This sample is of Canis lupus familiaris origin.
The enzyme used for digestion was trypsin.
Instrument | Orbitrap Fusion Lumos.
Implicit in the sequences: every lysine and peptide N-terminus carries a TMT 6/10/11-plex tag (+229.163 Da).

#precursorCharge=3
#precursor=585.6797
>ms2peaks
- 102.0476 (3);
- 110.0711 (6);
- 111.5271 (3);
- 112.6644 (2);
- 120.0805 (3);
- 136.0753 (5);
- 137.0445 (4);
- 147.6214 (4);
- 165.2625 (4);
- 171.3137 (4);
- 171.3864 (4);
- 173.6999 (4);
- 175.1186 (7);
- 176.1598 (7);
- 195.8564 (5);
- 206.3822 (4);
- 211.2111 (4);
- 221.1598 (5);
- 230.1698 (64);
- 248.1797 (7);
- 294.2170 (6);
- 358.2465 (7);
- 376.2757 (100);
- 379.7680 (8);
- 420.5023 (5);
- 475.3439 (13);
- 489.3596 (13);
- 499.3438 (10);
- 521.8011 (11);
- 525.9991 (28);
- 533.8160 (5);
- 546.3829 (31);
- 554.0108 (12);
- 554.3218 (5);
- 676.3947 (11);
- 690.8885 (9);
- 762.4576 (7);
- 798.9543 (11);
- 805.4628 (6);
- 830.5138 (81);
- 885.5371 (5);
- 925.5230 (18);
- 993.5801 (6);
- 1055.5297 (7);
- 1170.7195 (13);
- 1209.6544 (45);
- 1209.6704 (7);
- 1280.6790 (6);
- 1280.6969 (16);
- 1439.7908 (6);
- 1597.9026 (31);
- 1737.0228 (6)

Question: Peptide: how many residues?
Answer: 9 residues in total.

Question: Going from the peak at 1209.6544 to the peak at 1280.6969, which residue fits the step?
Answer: That is a gap of 71.0425, so it matches alanine (A) (residue mass 71.0371).

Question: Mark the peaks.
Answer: 136.0753 (immonium Y) | 230.1698 (intact tag) | 294.2170 (b1++) | 358.2465 (b2++) | 376.2757 (y1) | 475.3439 (y2) | 546.3829 (y3) | 762.4576 (y5) | 830.5138 (b3) | 925.5230 (y6) | 993.5801 (b4) | 1209.6544 (b6) | 1280.6969 (b7)

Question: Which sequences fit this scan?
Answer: KQDYTDAVK, 0.99